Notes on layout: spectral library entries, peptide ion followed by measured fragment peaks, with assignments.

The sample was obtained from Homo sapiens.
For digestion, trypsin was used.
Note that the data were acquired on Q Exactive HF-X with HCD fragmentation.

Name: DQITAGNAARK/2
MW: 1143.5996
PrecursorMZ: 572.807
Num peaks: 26
84.0813 69 imm K-NH3
86.0968 11 imm L/I
100.0871 12
101.1075 12 imm K
129.1023 63 y1-H2O
133.0605 27
134.6997 11
147.1127 13 y1
175.1188 62
244.0925 106 b2
244.1266 13
357.1754 10 b3
451.2621 10 y9++
481.2273 63
490.2388 13
491.2246 29
508.2506 999
540.2697 19
554.2339 16
555.2192 20
616.3489 26 y6
686.3103 11
687.3903 26 y7
788.4355 71 y8
901.5372 20
1015.4275 10
Estimated probability: 99%

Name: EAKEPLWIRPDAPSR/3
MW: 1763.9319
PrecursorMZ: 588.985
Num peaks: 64
129.0655 28
129.1021 787
130.0650 49
130.0858 26
136.0755 60
147.1124 44
155.0806 43
159.0910 52 imm W
173.0916 76 a2
175.1184 100 y1
183.0760 34 b2-H2O
183.1486 30
195.1118 46
197.1275 27
199.1801 105
200.1391 41 internal AK
201.1225 30
215.1384 70
220.6834 25
227.1740 40
240.1333 56 internal KE-H2O
243.1334 25
246.1550 27
258.1438 32 internal KE
275.1699 30
311.1702 49 b3-H2O
329.1803 41 b3
397.2026 30
412.2194 41
422.2038 77
430.2397 214 y4
440.2134 185 b4-H2O
456.2575 38 y8++
458.2245 59 b4
522.2954 54
531.7841 38
549.2924 89 y9++
576.9796 38
577.3126 58
579.2794 45
582.9810 341 precursor-H2O+++
586.3167 26
605.8354 36 y10++
606.3288 25
642.3194 47 y6
643.3358 28
645.8360 34
650.3165 39
654.3637 999 y11++
702.3843 25
709.8788 63 y12-H2O++
718.8834 291 y12++
728.3455 26
768.8657 114
782.9300 82 y13++
790.3839 32
805.4125 25
807.3741 27
850.8962 50
878.4826 76
934.4623 60
1007.5204 26
1029.4810 29
1819.3330 31
Estimated probability: 99%

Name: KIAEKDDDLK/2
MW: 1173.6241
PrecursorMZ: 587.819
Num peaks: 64
84.0452 63 imm E-H2O
84.0815 493 imm K-NH3
84.0866 45
86.0975 110 imm L/I
93.1880 43
95.8371 39
101.0721 94
101.1082 63 a1
104.9228 40
105.1105 37
110.0718 58
112.0877 54
115.1575 52
115.1739 36
116.0708 38
126.7603 41
126.9474 40
126.9831 44
129.0671 45
129.1023 999 y1-H2O
130.0871 102 y1-NH3
140.3910 36
140.4339 33
147.1126 259 y1
156.4967 42
156.7349 45
175.1191 169
175.4182 34
186.0232 33
197.1650 107
198.0441 33
201.0867 42
218.1499 119
221.5538 63
242.1872 93 b2
258.6989 38
259.0360 35
260.1964 309 y2
299.7979 36
299.9261 34
303.1779 46
353.1819 39
362.2029 37
371.1947 34
418.2334 34
490.2505 39 y4
508.1781 45
523.2301 59
523.7702 48 y9++
524.2537 94
530.7549 37
555.2864 55
570.3607 42 b5
579.3115 64 precursor-NH3++
605.2817 33 y5
733.3732 70 y6
791.9196 34
793.4209 34
793.7192 36
915.4430 154 b8
933.4520 260 y8
1028.5245 44 b9
1036.3900 42
1046.5472 70
Estimated probability: 99%